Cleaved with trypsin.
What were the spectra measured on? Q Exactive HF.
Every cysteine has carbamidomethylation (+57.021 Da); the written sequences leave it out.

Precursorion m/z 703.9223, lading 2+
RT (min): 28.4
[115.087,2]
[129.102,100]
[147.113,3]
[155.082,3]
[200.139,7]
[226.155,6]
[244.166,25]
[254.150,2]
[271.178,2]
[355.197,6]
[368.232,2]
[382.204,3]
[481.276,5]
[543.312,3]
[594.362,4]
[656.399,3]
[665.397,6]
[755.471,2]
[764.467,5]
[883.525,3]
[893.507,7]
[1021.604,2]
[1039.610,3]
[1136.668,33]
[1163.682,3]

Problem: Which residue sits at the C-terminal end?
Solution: K, that is, lysine.

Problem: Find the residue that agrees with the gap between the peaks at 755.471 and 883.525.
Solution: The two peaks differ by 128.054; this matches glutamine (Q), residue mass 128.059.

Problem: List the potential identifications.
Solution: AAKPGVQVIAVEPK (prob. 99%)

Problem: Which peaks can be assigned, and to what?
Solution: 147.113 [y(1)] | 244.166 [y(2)] | 543.312 [y(5)] | 656.399 [y(6)] | 755.471 [y(7)] | 883.525 [y(8)] | 1039.610 [y(10)] | 1136.668 [y(11)] | 271.178 [b(3)] | 368.232 [b(4)] | 1163.682 [b(12)] | 129.102 [y(1)-18] | 226.155 [y(2)-18] | 355.197 [y(3)-18] | 1021.604 [y(10)-18] | 254.150 [b(3)-17] | 115.087 [a(2)] | 481.276 [int(PGVQV)] | 594.362 [int(PGVQVI)]

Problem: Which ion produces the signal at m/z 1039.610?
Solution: The ion observed at m/z 1039.610 is y(10). It represents the last 10 residues (GVQVIAVEPK), charge 1+.

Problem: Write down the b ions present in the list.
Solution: b3, b4 and b12.